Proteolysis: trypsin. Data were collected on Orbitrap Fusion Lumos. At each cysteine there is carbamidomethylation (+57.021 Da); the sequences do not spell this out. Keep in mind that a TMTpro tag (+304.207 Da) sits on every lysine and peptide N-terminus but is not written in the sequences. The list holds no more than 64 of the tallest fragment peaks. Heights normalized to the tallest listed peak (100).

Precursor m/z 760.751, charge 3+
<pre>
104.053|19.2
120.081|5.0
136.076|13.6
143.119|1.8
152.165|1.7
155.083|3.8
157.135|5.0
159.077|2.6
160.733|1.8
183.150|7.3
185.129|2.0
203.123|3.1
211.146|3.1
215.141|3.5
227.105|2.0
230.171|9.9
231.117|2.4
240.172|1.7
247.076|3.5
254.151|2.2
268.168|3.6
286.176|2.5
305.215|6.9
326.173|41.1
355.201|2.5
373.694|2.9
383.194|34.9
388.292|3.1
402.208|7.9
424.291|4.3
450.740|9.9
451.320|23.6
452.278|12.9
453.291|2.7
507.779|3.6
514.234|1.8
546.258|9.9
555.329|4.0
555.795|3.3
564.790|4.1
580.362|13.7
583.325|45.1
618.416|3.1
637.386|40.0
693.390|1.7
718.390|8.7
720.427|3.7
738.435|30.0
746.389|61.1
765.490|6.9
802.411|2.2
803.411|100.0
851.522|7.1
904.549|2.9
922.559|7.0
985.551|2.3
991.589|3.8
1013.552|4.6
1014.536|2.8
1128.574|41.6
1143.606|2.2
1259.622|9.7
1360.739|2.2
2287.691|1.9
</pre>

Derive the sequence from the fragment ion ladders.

From precursor m/z 760.751 and charge 3+, the neutral mass comes to 2279.231 Da.

y ions read from the C-terminal end; the starting point is water plus a proton (19.018):
y1 451.320: +432.302 = K(+304.21)
y2 580.362: +129.042 = E
y3 637.386: +57.024 = G
y4 738.435: +101.049 = T
y5 851.522: +113.087 = L/I
y6 922.559: +71.037 = A
Spacing between the final y ion and MH+: 1357.68 = a stretch that the mass alone does not identify

From a start of one proton (1.007), the b ions read from the N-terminal end:
b1 452.278: +451.271 = F with the terminal +304.21
b2 583.325: +131.047 = M
b3 746.389: +163.064 = Y
b4 803.411: +57.022 = G
b6 1013.552: +210.141 = a gap that may be L/I + P (this step gives no order)
b7 1128.574: +115.022 = D
b8 1259.622: +131.048 = M

b 1259.622 plus y 922.559 differs from the neutral mass plus two protons by 99.06 = V

The steps fix FMYG[210.141 Da]DMVALTGEK, where a mass stands for residues that they leave open. Leu and Ile weigh the same, so both are written L.

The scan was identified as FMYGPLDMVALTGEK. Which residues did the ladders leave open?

The gap of 210.141 is PL, calculated 210.137.
Calculated mass 2279.219 Da; observed 2279.231 Da.

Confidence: 0.99
Fragment matches: 451.32 (y1 +K), 580.36 (y2 +E), 637.39 (y3 +G), 738.44 (y4 +T), 851.52 (y5 +L), 922.56 (y6 +A), 452.28 (b1 +F), 583.33 (b2 +M), 746.39 (b3 +Y), 803.41 (b4 +G), 1013.55 (b6 +PL), 1128.57 (b7 +D), 1259.62 (b8 +M), 720.43 (y4-H2O), 904.55 (y6-H2O), 424.29 (a1), 555.33 (a2), 718.39 (a3), 985.55 (a6), 155.08 (internal GP), 157.14 (internal AL-CO), 159.08 (internal TG), 183.15 (internal PL-CO), 185.13 (internal AL), 203.12 (internal MV-CO), 211.15 (internal PL), 215.14 (internal LT), 231.12 (internal MV), 247.08 (internal DM), 268.17 (internal GPL), 286.18 (internal ALT), 326.17 (internal PLD), 383.19 (internal GPLD), 104.05 (Imm-M), 120.08 (Imm-F), 136.08 (Imm-Y), 305.22 (intact tag)